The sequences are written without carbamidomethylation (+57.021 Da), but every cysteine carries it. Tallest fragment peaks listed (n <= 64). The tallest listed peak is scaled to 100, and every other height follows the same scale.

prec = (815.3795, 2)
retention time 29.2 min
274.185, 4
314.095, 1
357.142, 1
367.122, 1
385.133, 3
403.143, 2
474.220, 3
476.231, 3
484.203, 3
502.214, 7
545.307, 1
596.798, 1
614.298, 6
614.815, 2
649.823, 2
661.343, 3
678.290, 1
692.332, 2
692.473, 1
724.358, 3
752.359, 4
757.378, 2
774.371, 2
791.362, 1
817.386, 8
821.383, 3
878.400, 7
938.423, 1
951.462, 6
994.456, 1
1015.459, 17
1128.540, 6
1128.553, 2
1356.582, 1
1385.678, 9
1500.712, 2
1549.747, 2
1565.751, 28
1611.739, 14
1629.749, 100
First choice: EDSAVIHGEM[Oxidation]VGDVR - 0.99
Modified residues: oxidation on M10 | Chemical formula: C66H108N20O26S | Error: -1.2 ppm | Share of listed intensity explained: 69% | Bonds covered: 11 of 14 | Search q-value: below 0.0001 | From protein: Complement C3-like isoform X1 (LOC113049778, A0A6P6KAT0) | Precursor neutral mass: 1628.744 Da | Residues whose order the peaks leave open: V11-D13, V14-R15
Assignments: 274.185 [y2], 314.095 [b3-H2O], 385.133 [b4-H2O], 403.143 [b4], 474.220 [a5], 484.203 [b5-H2O], 502.214 [b5], 545.307 [y5], 649.823 [y12++], 692.332 [y6], 724.358 [a7], 752.359 [b7], 791.362 [b8-H2O], 821.383 [y7], 878.400 [y8], 938.423 [b9], 951.462 [y9-CH4SO], 1015.459 [y9], 1128.553 [y10], 1356.582 [b13], 1385.678 [y13], 1500.712 [y14], 1629.749 [parent]

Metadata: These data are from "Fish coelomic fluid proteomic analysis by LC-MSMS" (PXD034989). The protease here was trypsin. Acquisition was done on timsTOF Pro.